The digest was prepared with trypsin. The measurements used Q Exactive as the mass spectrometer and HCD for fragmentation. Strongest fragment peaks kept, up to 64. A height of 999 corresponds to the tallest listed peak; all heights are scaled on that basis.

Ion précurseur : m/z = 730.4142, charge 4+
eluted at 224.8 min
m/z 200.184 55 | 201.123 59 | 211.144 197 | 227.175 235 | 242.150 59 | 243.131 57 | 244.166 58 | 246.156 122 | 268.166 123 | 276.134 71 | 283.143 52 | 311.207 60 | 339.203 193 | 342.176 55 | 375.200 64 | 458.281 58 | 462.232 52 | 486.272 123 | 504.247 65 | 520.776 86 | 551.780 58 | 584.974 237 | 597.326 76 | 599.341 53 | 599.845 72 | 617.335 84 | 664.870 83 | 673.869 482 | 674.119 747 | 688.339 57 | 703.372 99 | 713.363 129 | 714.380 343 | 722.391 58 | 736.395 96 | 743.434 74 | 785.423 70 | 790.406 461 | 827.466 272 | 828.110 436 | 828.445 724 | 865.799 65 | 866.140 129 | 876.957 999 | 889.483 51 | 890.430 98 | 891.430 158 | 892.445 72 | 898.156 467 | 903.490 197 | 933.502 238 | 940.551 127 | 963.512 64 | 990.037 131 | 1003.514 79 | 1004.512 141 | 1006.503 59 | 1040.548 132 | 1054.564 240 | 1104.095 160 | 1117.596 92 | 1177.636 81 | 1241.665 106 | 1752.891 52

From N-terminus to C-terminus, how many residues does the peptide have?
27 residues in total.

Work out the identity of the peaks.
246.156 (y2 +AR) | 375.200 (y3 +E) | 462.232 (y4 +S) | 703.372 (y6 +QL) | 790.406 (y7 +S) | 903.490 (y8 +I) | 1040.548 (y9 +H) | 520.776 (y9^2) | 1752.891 (y16) | 876.957 (y16^2) | 584.974 (y16^3) | 933.502 (y17^2 +L) | 990.037 (y18^2 +I) | 1054.564 (y19^2 +E) | 1104.095 (y20^2 +V) | 736.395 (y20^3) | 1177.636 (y21^2 +F) | 785.423 (y21^3) | 1241.665 (y23^2 +GA) | 828.110 (y23^3) | 865.799 (y24^3 +I) | 898.156 (y25^3 +P) | 673.869 (y25^4) | 227.175 (b2 +II) | 940.551 (b9) | 201.123 (internal IS) | 211.144 (internal IP) | 242.150 (internal QL) | 268.166 (internal PIG) | 276.134 (internal GAF) | 339.203 (internal PIGA) | 486.272 (internal PIGAF) | 674.119 (y25^4 M+1) | 828.445 (y23^3 M+1) | 866.140 (y24^3 M+1)

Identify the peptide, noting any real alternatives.
1) IIPIGAFVEILPGKEGMIHISQLSEAR (99%)